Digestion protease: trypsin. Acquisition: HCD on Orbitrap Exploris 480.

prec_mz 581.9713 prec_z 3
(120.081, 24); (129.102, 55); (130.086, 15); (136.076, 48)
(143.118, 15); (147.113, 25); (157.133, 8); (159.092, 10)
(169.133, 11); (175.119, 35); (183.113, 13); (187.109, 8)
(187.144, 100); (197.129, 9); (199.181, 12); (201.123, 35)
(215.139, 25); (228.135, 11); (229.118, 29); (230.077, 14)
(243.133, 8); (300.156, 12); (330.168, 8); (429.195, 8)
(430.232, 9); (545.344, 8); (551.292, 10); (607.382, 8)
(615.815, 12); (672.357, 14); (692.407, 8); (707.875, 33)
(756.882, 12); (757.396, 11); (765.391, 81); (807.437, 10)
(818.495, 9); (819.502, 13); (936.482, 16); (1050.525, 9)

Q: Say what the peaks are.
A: 175.119: y1 +R; 430.232: y6 2+; 551.292: y8 2+ +IE; 615.815: y9 2+ +E; 672.357: y10 2+ +L; 707.875: y11 2+ +A; 765.391: y12 2+ +D; 215.139: b2 +TL; 330.168: b3 +D; 756.882: y12-NH3 2+; 197.129: b2-H2O; 187.144: a2; 201.123: int LD-CO; 229.118: int LD; 243.133: int LE; 300.156: int LDA; 429.195: int DALE; 136.076: imm. Y

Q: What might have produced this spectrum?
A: TLDALEIEHDIYRR (firm)